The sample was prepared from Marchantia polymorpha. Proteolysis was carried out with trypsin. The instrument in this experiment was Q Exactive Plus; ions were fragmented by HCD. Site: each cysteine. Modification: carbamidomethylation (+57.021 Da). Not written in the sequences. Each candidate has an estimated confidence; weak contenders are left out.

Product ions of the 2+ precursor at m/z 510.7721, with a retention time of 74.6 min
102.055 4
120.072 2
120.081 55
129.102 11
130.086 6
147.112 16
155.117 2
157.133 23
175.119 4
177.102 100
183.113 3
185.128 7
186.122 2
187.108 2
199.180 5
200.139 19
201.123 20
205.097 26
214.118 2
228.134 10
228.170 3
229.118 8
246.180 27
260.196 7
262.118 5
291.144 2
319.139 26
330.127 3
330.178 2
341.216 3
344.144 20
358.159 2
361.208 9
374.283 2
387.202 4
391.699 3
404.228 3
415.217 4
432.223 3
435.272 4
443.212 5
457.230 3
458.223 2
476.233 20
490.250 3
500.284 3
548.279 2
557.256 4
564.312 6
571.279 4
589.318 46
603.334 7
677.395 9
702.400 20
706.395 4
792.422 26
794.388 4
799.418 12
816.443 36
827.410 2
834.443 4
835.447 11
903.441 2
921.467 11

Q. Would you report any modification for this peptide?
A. No, nothing to report.

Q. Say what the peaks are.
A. 147.112 = y1 +K; 246.180 = y2 +V; 361.208 = y3 +D; 476.233 = y4 +D; 589.318 = y5 +I; 702.400 = y6 +I; 816.443 = y7 +N; 205.097 = b2 +GF; 319.139 = b3 +N; 432.223 = b4 +I; 129.102 = y1-H2O; 130.086 = y1-NH3; 228.170 = y2-H2O; 458.223 = y4-H2O; 799.418 = y7-NH3; 177.102 = a2; 291.144 = a3; 404.228 = a4; 200.139 = int NI-CO; 201.123 = int ID-CO; 228.134 = int NI; 229.118 = int ID; 262.118 = int FN; 330.127 = int DDV; 341.216 = int NII; 344.144 = int IDD; 443.212 = int IDDV; 457.230 = int IIDD; 120.081 = imm. F

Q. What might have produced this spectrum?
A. GFNIIDDVK (confident, 99%)

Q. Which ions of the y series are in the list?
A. y1, y2, y3, y4, y5, y6 and y7.

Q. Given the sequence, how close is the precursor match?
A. Calc. m/z 510.7717, error +0.9 ppm.

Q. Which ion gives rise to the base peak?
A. That peak, m/z 177.102, is a2: the first 2 residues (GF), charge 1+, minus CO.

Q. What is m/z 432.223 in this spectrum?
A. Ion: b4. m/z: 432.223. Corresponds to the first 4 residues (GFNI), charge 1+.